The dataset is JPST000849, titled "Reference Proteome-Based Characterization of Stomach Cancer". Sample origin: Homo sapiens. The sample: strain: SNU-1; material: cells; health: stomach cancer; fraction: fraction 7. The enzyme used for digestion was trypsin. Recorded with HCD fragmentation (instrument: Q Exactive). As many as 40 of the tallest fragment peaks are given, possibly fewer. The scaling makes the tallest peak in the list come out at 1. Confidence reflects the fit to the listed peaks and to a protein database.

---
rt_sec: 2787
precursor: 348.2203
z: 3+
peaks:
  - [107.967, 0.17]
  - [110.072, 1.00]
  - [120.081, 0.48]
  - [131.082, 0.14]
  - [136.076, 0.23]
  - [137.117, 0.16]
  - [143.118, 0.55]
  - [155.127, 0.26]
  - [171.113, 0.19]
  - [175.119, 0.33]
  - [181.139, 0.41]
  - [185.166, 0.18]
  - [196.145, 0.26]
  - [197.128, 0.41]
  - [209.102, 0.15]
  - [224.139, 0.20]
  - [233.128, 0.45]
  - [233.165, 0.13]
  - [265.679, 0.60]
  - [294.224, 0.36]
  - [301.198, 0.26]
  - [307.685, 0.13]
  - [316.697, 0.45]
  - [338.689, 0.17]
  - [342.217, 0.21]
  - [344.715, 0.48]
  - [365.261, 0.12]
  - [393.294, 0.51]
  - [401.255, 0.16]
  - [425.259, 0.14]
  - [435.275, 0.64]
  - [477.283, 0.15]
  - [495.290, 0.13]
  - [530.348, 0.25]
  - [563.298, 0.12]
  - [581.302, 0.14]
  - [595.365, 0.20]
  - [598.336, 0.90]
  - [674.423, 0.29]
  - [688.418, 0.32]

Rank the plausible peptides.
QLISAHVLR(+6) (confidence 99%)

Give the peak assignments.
{"110.072": "immonium H", "181.139": "y1+", "224.139": "b2-H2O+", "265.679": "y4++", "294.224": "y2+", "301.198": "y5++", "342.217": "parent-H2O+++", "344.715": "y6++", "393.294": "y3+", "401.255": "y7++", "495.290": "b5-H2O+", "530.348": "y4+", "688.418": "y6+"}